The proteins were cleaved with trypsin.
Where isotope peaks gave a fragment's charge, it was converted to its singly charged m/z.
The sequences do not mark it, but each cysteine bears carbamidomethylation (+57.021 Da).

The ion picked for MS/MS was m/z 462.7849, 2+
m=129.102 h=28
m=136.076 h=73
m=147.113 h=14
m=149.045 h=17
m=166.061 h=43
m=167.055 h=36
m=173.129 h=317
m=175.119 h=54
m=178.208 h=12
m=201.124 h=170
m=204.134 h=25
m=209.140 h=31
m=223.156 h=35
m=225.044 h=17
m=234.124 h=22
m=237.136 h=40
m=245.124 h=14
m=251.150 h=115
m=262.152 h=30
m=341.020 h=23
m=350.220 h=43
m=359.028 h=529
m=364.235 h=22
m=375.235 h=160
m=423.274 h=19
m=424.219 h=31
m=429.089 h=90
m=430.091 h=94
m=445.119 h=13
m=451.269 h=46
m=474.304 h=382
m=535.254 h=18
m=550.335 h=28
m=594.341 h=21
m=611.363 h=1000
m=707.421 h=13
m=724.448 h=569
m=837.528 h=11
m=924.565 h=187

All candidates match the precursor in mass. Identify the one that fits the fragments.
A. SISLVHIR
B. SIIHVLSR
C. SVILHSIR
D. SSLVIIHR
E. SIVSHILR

Answer: B, SIIHVLSR. How many b and y ions match? 4 for A, 10 for B, 4 for C, 2 for D and 4 for E.

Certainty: 0.99
Fragment ions: a2 173.13, y1 175.12, b2 201.12, int(HV-CO) 209.14, int(IH-CO) 223.16, int(HV) 237.14, y2-NH3 245.12, int(IH) 251.15, y2 262.15, int(IHV) 350.22, int(IIH) 364.24, y3 375.24, a4 423.27, b4 451.27, y4 474.30, b5 550.34, y5-NH3 594.34, y5 611.36, y6-NH3 707.42, y6 724.45, y7 837.53, p 924.57